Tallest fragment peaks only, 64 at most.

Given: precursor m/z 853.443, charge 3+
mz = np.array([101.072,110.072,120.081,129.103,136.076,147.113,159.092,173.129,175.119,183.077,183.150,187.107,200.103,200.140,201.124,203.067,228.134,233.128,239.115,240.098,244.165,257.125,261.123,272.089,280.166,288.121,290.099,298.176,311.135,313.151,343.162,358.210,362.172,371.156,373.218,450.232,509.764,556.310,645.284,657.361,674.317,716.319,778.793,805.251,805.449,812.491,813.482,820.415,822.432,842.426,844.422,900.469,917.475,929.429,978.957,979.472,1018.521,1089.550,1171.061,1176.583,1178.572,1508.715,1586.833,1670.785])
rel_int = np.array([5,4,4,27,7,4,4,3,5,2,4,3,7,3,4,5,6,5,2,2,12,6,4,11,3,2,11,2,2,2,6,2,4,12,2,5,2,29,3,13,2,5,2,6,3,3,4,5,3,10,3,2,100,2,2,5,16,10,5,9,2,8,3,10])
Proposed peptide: SDSVQQAGAKPLSLSATPYTPTNPK
Confidence: secure
Not ruled out: none
Modifications: none; Elemental formula: C111H180N30O39; Theoretical neutral mass: 2557.3024 Da; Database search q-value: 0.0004; Protein's organism: Trypanosoma brucei; Observed mass: 2557.307 Da; Residues the ladder does not order: S1-D2, V4-Q6, G8-K10, P11-L14, P21-T22
Identified fragments: y8 917.475, y5 556.310, y1-18 129.103, y9 1018.521, y6 657.361, y2 244.165, b4-18 371.156, b3 290.099, b3-18 272.089, y10 1089.550, y11 1176.583, imm. Y 136.076, int(QA) 200.103, int(QQ) 257.125, int(VQ) 228.134, imm. Q 101.072, b7 716.319, y8-18(2+) 450.232, b2 203.067, int(PY-28) 233.128, y7 820.415, y1 147.113, int(PY) 261.123, int(LS) 201.124, int(TPY) 362.172, int(LS-28) 173.129, int(AK) 200.140, b6 645.284, y15 1586.833, int(PLS-18) 280.166, int(SV) 187.107, int(PTN) 313.151, y3 358.210, int(PYTPTN) 674.317, y9(2+) 509.764, int(PLS) 298.176

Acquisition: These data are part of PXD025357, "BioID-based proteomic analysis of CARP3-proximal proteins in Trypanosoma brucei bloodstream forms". Source species: Trypanosoma brucei. The sample: material: cells; time: bloodstream form. Proteins were cut into peptides with trypsin. The peptides were measured on Q Exactive. Fragments with a clear isotope pattern were recalculated as singly charged ions.